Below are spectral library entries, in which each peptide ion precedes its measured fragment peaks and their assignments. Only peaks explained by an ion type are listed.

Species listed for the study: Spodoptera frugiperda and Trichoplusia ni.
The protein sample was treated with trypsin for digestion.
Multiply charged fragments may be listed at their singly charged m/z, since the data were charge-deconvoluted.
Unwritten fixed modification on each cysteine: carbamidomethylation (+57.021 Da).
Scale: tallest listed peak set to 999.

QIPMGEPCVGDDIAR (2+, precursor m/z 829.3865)
<pre>
(175.12 96) = y1
(201.11 326) = int PM-CO
(214.15 642) = a2
(224.14 111) = b2-H2O
(225.12 26) = b2-NH3
(229.10 233) = int PM
(242.15 100) = b2
(246.16 31) = y2
(258.09 53) = int PC
(286.12 207) = int PMG
(318.11 56) = int MGE
(322.18 56) = b3-NH3
(357.16 34) = int PCV
(359.24 196) = y3
(415.16 326) = int PMGE
(474.27 166) = y4
(646.32 124) = y6
(745.38 74) = y7
(905.41 50) = y8
(1002.47 999) = y9
(1131.51 36) = y10
(1166.50 29) = b11-H2O
(1188.53 249) = y11
(1319.57 84) = y12
(1416.62 553) = y13
</pre>
Confidence in the match: very strong

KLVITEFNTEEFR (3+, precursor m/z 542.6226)
<pre>
(120.08 999) = immonium F
(158.09 82) = y1-NH3
(175.12 326) = y1
(185.17 114) = int LV-CO
(203.10 69) = int TE-CO
(213.16 76) = int LV
(231.10 80) = int TE
(322.19 294) = y2
(341.25 84) = b3
(451.23 196) = y3
(454.34 88) = b4
(580.27 197) = y4
(681.32 186) = y5
(684.43 115) = b6
(778.34 135) = y6-NH3
(795.36 141) = y6
(925.41 77) = y7-NH3
</pre>
Confidence in the match: very strong